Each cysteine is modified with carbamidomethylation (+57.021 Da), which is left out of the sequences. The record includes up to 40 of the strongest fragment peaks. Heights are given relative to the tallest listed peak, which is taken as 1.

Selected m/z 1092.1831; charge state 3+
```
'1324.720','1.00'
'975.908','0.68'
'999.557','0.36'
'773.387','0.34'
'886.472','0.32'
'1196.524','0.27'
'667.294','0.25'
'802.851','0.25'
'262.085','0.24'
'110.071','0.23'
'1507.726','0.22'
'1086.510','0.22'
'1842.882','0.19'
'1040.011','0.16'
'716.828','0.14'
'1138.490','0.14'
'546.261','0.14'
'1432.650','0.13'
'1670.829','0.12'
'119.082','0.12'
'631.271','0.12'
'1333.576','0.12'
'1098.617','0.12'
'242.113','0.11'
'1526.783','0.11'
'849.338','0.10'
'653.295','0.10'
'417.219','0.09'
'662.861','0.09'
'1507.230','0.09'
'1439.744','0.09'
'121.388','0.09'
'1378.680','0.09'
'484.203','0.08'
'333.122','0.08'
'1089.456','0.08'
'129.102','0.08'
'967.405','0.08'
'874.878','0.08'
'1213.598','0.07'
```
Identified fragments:
  417.219 y3+ +NQR
  546.261 y4+ +E
  773.387 y6+ +NI
  886.472 y7+ +L
  999.557 y8+ +L
  1098.617 y9+ +V
  1324.720 y11+ +PE
  662.861 y11++
  1439.744 y12+ +D
  1526.783 y13+ +S
  1670.829 y15+ +GS
  1842.882 y17+ +GD
  1040.011 y19++ +HV
  1213.598 y22++ +YAL
  1378.680 y25++ +SKD
  1507.230 y28++ +AGE
  262.085 b2+ +TC
  333.122 b3+ +A
  849.338 b8+
  1196.524 b11+ +YAL
  1333.576 b12+ +H
  667.294 b12++
  1432.650 b13+ +V
  716.828 b13++
  802.851 b15++ +GD
  874.878 b17++ +GS
  975.908 b19++ +SD
  1138.490 b22++ +PEV
  1086.510 prec-NH3+++
  110.071 Imm-H
  1507.726 y28++ isotope
Rank 1: TCAGESKDYALHVGDGSSDPEVLLNIENQR 99%
Mods: only the fixed ones
Chemical formula: C136H216N40O52S
Monoisotopic mass: 3273.5208 Da
Precursor error: +2.0 ppm
Matched intensity: 88%
Protein match: Supervillin (SVIL, O95425)
Position in protein: 177-206
Protein's organism: Homo sapiens
Residues whose order the peaks leave open: T1-C2, G4-E5, S6-D8, Y9-L11, G14-D15, G16-S17, P20-E21, N25-I26, N28-R30

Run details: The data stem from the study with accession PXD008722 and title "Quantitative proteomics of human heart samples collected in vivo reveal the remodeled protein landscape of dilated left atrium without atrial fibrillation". Sample species: Homo sapiens. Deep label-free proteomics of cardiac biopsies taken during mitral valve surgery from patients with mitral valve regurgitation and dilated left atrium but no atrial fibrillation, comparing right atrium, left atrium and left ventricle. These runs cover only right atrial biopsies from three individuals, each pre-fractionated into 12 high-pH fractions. Sample details: material: right atrium biopsy; clinical group: mitral valve regurgitation; fraction: 4. Peptides were produced with trypsin as the protease. Mass spectrometer: Q Exactive. Fragmentation method: HCD.